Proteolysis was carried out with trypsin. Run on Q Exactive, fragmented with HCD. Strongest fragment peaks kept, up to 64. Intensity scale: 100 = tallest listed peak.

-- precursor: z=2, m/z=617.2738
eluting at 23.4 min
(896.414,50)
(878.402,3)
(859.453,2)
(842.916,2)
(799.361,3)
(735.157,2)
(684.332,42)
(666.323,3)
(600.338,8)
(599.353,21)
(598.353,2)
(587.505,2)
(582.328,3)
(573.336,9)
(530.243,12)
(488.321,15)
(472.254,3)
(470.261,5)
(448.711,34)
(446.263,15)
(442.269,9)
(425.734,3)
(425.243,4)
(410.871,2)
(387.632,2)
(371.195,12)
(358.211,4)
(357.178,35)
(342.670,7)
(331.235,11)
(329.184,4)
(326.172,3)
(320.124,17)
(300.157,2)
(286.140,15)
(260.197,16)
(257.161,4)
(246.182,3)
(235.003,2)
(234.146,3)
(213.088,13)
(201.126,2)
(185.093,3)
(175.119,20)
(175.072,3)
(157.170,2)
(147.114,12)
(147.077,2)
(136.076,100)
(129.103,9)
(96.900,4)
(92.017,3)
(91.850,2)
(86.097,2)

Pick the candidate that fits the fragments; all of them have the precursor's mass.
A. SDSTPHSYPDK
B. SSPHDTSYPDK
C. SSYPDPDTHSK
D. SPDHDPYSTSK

Choice C, SSYPDPDTHSK.

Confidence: 99%
Fragment matches: 147.11 y1, 234.15 y2, 472.25 y4, 684.33 y6, 342.67 y6^2, 799.36 y7, 896.41 y8, 448.71 y8^2, 530.24 y9^2, 175.07 b2, 129.10 y1-H2O, 666.32 y6-H2O, 878.40 y8-H2O, 320.12 b3-H2O, 147.08 a2, 185.09 PD-CO internal, 213.09 PD internal, 136.08 imm. Y